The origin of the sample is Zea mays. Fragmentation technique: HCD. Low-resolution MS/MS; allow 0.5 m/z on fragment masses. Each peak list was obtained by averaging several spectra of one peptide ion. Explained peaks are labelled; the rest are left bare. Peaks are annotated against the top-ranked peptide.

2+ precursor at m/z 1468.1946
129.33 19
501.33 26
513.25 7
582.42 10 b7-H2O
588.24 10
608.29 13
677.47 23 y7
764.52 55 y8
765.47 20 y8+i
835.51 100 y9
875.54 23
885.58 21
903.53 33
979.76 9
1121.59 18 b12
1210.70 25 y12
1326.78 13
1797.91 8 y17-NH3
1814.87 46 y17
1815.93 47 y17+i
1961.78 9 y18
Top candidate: M(ox)APGIGGFGGLFPYNDDYLVASTDGVGTK
Confidence: 60%
Runners-up: something else, 40%